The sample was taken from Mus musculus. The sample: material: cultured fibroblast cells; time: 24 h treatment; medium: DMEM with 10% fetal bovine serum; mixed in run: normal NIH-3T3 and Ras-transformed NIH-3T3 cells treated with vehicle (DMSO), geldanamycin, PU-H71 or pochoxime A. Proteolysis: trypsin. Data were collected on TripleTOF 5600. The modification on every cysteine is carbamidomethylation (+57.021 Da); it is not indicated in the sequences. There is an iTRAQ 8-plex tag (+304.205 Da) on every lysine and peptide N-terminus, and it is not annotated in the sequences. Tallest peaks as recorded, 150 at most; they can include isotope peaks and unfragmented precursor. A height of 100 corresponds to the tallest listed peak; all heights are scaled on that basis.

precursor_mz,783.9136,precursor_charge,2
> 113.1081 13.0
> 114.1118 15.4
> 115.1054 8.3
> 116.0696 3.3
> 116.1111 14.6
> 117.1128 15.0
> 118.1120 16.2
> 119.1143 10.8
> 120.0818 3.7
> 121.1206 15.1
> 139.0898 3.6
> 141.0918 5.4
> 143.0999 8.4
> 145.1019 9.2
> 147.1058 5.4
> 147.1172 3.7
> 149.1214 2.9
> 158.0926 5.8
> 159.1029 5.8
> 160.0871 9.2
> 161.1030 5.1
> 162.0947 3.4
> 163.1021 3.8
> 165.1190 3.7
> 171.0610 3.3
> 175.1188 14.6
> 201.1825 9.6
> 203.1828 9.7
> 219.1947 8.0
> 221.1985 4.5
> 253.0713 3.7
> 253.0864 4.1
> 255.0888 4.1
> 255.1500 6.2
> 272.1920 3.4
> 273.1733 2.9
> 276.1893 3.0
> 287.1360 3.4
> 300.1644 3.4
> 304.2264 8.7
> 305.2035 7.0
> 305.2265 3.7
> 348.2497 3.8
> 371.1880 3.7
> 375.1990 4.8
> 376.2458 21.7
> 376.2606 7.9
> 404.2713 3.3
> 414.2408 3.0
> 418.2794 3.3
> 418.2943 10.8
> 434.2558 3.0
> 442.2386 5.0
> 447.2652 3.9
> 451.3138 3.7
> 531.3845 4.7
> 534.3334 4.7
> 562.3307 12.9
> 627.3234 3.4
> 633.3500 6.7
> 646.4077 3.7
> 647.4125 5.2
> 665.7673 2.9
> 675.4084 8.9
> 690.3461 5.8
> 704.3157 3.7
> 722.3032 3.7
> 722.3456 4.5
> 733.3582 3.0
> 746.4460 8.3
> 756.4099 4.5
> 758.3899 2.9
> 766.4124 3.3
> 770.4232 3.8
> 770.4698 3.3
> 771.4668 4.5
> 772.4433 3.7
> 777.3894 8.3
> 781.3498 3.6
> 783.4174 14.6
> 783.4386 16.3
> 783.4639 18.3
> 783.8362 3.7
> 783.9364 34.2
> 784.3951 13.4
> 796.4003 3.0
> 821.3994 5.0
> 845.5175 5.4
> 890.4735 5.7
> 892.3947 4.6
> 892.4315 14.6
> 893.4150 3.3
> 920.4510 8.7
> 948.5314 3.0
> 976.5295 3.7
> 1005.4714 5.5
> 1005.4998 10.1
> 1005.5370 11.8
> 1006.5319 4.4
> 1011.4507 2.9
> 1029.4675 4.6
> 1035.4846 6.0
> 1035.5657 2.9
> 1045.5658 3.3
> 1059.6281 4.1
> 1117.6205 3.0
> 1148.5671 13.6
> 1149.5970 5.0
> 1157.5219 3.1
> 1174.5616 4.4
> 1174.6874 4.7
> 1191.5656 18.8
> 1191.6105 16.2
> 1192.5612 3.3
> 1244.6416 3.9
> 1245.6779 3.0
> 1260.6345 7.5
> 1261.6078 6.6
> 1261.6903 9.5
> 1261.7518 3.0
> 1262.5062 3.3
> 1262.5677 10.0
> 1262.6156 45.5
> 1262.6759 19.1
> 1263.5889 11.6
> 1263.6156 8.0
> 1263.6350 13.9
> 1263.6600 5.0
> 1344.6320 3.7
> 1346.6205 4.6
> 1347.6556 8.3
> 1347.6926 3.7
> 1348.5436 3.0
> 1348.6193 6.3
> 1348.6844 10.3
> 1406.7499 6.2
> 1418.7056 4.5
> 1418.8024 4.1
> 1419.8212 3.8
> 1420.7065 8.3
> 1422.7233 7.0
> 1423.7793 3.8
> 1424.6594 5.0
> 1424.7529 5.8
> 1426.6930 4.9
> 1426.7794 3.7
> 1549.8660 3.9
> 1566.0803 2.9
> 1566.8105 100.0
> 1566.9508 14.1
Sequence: AWIAVMSEAER, probability 0.99
Theoretical neutral mass: 1565.8179 Da; Intensity explained: 33%; Bonds covered: 8 of 10; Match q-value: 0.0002; Protein's organism: Mus musculus; Stretches of unproven order: M6-E8
Labelled peaks:
mz,ion
113.1081,tag reporter
114.1118,tag reporter
115.1054,tag reporter
116.1111,tag reporter
117.1128,tag reporter
118.1120,tag reporter
119.1143,tag reporter
121.1206,tag reporter
158.0926,y(1)-NH3
175.1188,y(1)
287.1360,y(2)-NH3
348.2497,a(1)
375.1990,y(3)
376.2458,b(1)
534.3334,a(2)
562.3307,b(2)
647.4125,a(3)
675.4084,b(3)
704.3157,y(6)-H2O
722.3032,y(6)
746.4460,b(4)
845.5175,b(5)
892.4315,y(8)
1005.4998,y(9)
1045.5658,b(7)-H2O
1174.5616,y(10)-NH3
1191.5656,y(10)
1192.5612,y(10) M+1
1245.6779,b(9)-H2O
1263.6600,b(9)
1566.8105,p